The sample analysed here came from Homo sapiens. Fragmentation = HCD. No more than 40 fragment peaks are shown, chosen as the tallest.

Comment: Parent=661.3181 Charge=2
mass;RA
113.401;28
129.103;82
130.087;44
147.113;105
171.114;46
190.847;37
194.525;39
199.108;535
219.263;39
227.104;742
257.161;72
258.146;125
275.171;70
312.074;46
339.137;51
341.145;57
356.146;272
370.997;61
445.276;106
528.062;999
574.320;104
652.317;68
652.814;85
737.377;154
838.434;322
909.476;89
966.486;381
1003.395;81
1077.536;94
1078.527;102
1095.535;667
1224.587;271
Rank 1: PEEGATYEGIQK (99%)
PTMs: none; Calculated mass: 1320.6198 Da; Error: +1.4 ppm; Matched intensity: 74%; Bond coverage: 10 of 11; Observed mass: 1320.622 Da; Residues whose order the peaks leave open: G9-I10
Peak annotations: 129.103 is y1-H2O, 130.087 is y1-NH3, 147.113 is y1, 171.114 is int GI, 199.108 is a2, 227.104 is b2, 257.161 is y2-H2O, 258.146 is y2-NH3, 275.171 is y2, 356.146 is b3, 445.276 is y4, 574.320 is y5, 652.317 is prec-H2O++, 652.814 is prec-NH3++, 737.377 is y6, 838.434 is y7, 909.476 is y8, 966.486 is y9, 1077.536 is y10-H2O, 1095.535 is y10, 1224.587 is y11